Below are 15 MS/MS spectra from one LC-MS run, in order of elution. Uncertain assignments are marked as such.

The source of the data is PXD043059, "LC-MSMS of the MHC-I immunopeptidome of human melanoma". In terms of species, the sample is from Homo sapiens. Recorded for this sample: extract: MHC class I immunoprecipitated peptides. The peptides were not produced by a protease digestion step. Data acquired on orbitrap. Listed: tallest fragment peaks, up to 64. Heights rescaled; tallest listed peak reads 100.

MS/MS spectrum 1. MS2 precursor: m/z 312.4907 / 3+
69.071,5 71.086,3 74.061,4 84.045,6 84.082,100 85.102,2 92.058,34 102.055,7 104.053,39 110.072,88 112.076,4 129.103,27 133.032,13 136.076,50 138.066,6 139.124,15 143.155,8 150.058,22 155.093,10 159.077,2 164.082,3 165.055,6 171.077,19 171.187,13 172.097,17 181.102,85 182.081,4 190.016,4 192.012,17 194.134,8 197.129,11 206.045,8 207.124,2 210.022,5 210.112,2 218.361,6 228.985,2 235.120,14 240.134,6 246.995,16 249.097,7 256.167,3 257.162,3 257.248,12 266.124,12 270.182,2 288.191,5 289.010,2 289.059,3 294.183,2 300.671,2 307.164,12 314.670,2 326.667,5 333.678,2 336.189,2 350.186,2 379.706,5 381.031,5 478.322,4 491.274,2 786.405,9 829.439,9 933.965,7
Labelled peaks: {"y1": 150.06, "b2": 266.12, "b4": 491.27, "b5++": 314.67, "b6++": 350.19, "b7": 786.41, "y6-H2O++": 326.67, "b2-NH3": 249.10, "imm(Q-NH3)": 84.05, "imm(K-NH3)": 84.08, "imm(M)": 104.05, "imm(H)": 110.07}
ID: HQKPHASM
Confidence: 85%

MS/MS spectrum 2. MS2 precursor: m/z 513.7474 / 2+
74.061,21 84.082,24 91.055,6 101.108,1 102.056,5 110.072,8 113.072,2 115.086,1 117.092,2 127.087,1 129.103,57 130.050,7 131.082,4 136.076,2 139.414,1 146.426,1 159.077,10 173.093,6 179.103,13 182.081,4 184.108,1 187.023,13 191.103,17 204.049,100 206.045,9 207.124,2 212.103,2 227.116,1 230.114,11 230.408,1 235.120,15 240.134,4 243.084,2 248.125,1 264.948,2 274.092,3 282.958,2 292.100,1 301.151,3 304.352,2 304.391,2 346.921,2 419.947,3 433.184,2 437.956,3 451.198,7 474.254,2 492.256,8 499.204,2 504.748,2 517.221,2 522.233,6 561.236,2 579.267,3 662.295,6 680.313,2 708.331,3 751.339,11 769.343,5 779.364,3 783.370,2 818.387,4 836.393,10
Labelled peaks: none
ID: unidentified

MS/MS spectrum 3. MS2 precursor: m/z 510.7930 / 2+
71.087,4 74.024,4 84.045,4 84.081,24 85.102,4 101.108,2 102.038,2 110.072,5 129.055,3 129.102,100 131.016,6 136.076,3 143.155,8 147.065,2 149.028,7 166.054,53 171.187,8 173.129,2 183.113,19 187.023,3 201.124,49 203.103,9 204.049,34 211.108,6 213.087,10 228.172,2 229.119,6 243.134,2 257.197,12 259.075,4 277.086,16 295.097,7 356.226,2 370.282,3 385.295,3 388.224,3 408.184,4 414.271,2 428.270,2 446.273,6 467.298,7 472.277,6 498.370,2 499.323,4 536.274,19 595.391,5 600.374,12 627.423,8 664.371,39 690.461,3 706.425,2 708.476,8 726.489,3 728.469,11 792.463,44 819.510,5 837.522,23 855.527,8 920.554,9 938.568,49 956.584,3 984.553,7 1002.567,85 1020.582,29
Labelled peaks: {"y1": 166.05, "y2": 295.10, "y3": 408.18, "y4": 536.27, "y5": 664.37, "y6": 792.46, "y7++": 446.27, "b2": 229.12, "b6": 726.49, "b7": 855.53, "b7++": 428.27, "y2-H2O": 277.09, "y4-CH4SO": 472.28, "y5-CH4SO": 600.37, "y6-CH4SO": 728.47, "y6-NH3++": 388.22, "y7-CH4SO++": 414.27, "b2-H2O": 211.11, "b4-H2O": 467.30, "b5-H2O": 595.39, "b6-H2O": 708.48, "b7-H2O": 837.52, "a2": 201.12, "p": 1020.58, "int KKL": 370.28, "int KKK": 385.30, "int KKLE": 499.32, "imm(E-H2O)": 84.05, "imm(K-NH3)": 84.08, "imm(K)": 101.11}
ID: EVKKKLEM[Oxidation]
Confidence: 99%

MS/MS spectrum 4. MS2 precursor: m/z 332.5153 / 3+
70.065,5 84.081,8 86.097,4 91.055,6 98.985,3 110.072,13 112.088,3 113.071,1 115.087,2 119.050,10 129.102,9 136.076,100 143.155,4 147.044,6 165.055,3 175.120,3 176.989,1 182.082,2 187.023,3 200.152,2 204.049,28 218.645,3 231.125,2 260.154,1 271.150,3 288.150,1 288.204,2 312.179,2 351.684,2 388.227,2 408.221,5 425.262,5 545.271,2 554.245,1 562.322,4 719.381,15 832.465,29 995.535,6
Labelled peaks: {"y2": 288.20, "y3": 425.26, "y4": 562.32, "y6++": 388.23, "y7": 832.47, "y7-NH3++": 408.22, "b5-NH3": 554.25, "p": 995.54, "int GGR": 271.15, "imm(L/I)": 86.10, "imm(H)": 110.07, "imm(R-NH3)": 112.09, "imm(Y)": 136.08}
ID: YGGRHHRL
Confidence: 95%

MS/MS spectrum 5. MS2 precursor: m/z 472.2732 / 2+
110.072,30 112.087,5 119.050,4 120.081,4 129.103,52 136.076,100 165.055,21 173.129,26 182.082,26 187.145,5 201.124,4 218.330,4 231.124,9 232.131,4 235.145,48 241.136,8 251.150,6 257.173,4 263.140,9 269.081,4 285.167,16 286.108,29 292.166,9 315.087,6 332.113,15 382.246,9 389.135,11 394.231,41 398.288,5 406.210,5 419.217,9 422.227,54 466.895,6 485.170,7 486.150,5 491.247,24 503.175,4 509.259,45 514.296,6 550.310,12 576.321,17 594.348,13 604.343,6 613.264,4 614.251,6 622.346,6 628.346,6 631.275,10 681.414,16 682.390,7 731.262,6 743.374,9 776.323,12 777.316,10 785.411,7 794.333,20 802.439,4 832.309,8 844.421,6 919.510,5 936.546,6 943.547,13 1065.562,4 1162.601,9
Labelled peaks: none
ID: none found

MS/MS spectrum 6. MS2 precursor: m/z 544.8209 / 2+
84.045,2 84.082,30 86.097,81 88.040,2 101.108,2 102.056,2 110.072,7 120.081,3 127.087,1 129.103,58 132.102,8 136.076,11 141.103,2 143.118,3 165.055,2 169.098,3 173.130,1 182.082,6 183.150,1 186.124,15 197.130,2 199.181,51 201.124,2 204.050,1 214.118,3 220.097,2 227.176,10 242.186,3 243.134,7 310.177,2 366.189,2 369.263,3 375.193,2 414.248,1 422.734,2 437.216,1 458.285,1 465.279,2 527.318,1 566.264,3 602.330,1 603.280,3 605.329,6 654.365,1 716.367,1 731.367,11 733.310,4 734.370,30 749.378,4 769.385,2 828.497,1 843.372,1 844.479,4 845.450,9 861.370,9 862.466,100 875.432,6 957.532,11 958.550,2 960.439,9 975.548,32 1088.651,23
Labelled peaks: {"y1": 132.10, "y5": 605.33, "y6": 734.37, "y7": 862.47, "y8": 975.55, "b2": 227.18, "b7": 828.50, "b8": 957.53, "y2-H2O": 243.13, "y7-H2O++": 422.73, "a2": 199.18, "int LK": 242.19, "int KER": 414.25, "imm(E-H2O)": 84.05, "imm(K-NH3)": 84.08, "imm(L/I)": 86.10, "imm(K)": 101.11, "imm(E)": 102.06}
ID: LLKERSTEL
Confidence: 95%

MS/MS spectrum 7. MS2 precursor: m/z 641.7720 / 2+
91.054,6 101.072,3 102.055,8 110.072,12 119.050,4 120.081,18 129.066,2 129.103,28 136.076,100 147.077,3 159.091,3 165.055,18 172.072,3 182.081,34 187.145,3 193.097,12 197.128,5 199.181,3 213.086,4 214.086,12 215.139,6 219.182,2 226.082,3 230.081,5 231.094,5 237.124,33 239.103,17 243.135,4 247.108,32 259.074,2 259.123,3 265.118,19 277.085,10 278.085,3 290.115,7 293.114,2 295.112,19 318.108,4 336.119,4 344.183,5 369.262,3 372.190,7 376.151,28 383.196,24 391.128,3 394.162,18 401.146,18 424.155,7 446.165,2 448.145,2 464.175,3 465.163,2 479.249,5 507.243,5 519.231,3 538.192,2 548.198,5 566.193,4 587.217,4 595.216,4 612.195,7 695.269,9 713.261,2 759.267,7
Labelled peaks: {"y1": 182.08, "y2": 239.10, "b2": 265.12, "b3": 394.16, "b4": 507.24, "y3-NH3": 336.12, "y4-H2O": 464.18, "y4-NH3": 465.16, "y5-NH3": 612.20, "y6-NH3": 759.27, "b2-H2O": 247.11, "b3-H2O": 376.15, "a2": 237.12, "a4": 479.25, "int NG": 172.07, "int EI-CO": 215.14, "int EI": 243.14, "int M[Oxidation]E-H2O": 259.07, "int M[Oxidation]E": 277.09, "int FM[Oxidation]": 295.11, "int TEI": 344.18, "int M[Oxidation]EN": 391.13, "int FM[Oxidation]E": 424.16, "imm(E)": 102.06, "imm(F)": 120.08, "imm(Y)": 136.08}
ID: YTEIFM[Oxidation]ENGY
Confidence: 85%

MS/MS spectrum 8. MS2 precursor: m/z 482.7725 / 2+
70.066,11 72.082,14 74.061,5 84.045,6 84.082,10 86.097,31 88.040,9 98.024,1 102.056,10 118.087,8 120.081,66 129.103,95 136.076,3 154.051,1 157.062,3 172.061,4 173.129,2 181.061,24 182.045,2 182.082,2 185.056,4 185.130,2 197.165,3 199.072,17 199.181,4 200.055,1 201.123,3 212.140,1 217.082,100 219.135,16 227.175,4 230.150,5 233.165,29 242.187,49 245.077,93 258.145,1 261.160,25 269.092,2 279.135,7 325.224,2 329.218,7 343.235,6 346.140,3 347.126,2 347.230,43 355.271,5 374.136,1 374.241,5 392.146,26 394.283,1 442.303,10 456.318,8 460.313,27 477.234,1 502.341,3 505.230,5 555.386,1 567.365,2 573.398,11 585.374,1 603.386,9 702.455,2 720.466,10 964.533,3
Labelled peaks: {"y1": 118.09, "y2": 219.14, "y3": 347.23, "y4": 460.31, "y5": 573.40, "y6": 720.47, "b2": 245.08, "b3": 392.15, "b4": 505.23, "y2-H2O": 201.12, "y3-H2O": 329.22, "y4-H2O": 442.30, "y5-H2O": 555.39, "y6-H2O": 702.46, "b3-H2O": 374.14, "a1": 88.04, "a2": 217.08, "a4": 477.23, "p": 964.53, "int II-CO": 199.18, "int KT-H2O": 212.14, "int II": 227.18, "int KT": 230.15, "int FI-CO": 233.17, "int IK": 242.19, "int FI": 261.16, "int IKT-H2O": 325.22, "int IKT": 343.24, "int IIK": 355.27, "int FII": 374.24, "int IIKT": 456.32, "int FIIK": 502.34, "imm(V)": 72.08, "imm(T)": 74.06, "imm(E-H2O)": 84.05, "imm(K-NH3)": 84.08, "imm(L/I)": 86.10, "imm(E)": 102.06, "imm(F)": 120.08}
ID: DEFIIKTV
Confidence: 95%

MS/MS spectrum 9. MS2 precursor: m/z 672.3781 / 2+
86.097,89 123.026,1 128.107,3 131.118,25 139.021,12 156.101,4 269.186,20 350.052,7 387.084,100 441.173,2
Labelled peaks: none
ID: unassigned

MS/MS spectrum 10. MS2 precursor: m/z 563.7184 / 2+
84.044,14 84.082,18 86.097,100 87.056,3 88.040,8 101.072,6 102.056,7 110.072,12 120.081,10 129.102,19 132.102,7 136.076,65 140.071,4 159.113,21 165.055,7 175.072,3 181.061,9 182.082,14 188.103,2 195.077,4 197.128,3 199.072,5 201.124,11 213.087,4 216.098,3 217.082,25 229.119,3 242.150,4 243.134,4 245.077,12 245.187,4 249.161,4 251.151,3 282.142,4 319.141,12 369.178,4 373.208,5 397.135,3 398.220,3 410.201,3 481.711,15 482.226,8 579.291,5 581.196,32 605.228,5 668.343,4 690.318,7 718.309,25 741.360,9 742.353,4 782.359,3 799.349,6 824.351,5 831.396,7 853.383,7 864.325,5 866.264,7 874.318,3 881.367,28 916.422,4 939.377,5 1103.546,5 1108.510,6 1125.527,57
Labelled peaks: none
ID: unassigned

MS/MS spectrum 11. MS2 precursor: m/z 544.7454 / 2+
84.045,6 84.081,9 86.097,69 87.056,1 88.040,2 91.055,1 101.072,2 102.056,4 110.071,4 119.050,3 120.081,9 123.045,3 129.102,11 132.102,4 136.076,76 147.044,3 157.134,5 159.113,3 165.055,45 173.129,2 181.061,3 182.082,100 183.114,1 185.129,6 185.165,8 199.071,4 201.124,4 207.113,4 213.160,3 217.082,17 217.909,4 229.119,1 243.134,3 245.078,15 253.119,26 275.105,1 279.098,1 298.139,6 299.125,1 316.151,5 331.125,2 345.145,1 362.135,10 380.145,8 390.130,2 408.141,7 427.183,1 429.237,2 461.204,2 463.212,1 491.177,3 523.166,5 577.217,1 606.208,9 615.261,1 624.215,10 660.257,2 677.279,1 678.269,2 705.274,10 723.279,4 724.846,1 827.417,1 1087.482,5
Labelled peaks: {"y1": 182.08, "y2": 253.12, "b2": 245.08, "b3": 408.14, "b4": 523.17, "b5": 624.22, "b6": 723.28, "b3-H2O": 390.13, "b5-H2O": 606.21, "b6-H2O": 705.27, "a1": 88.04, "a2": 217.08, "a3": 380.15, "int LA-CO": 157.13, "int TV-CO": 173.13, "int TV-H2O": 183.11, "int LA": 185.13, "int VL-CO": 185.17, "int TV": 201.12, "int VL": 213.16, "int YD": 279.10, "int DTV-H2O": 298.14, "int DTV": 316.15, "int DTVL": 429.24, "imm(E-H2O)": 84.05, "imm(L/I)": 86.10, "imm(E)": 102.06, "imm(Y)": 136.08}
ID: DEYDTVLAY
Confidence: 98%

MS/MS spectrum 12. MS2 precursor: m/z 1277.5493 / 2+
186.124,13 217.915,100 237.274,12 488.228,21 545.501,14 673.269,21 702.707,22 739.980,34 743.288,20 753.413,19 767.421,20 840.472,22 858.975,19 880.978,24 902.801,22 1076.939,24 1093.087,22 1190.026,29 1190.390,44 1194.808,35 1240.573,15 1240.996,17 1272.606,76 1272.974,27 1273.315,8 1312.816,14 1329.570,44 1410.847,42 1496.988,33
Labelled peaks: none
ID: no peptide assigned

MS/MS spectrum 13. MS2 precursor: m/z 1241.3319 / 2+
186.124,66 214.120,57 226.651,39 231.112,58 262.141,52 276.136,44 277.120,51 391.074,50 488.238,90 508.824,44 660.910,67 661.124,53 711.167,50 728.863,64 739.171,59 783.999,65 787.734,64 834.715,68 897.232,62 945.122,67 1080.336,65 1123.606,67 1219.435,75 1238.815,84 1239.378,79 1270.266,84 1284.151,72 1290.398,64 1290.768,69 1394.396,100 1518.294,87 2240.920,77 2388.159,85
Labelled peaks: none
ID: no peptide assigned

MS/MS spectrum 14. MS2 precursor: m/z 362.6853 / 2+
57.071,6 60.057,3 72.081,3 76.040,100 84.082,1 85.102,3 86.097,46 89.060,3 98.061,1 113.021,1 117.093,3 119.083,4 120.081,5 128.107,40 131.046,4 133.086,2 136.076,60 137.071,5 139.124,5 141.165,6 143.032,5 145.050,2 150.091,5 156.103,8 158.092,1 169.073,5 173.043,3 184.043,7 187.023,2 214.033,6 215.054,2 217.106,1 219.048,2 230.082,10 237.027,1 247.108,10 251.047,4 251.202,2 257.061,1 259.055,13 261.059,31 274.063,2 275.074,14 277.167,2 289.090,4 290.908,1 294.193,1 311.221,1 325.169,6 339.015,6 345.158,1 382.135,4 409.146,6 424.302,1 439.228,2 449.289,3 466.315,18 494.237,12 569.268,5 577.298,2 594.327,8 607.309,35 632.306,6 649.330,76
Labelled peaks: none
ID: no reliable match

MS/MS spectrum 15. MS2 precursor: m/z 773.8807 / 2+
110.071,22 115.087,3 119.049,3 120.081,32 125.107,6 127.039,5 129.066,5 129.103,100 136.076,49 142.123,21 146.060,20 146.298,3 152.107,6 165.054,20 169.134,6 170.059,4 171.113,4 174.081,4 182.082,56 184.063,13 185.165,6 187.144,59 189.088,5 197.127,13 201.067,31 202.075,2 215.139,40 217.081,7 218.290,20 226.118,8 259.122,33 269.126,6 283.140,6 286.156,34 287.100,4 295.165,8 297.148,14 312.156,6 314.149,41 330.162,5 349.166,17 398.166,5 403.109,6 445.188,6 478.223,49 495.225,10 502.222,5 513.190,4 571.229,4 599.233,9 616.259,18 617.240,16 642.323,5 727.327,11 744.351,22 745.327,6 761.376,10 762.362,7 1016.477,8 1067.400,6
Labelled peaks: none
ID: no peptide assigned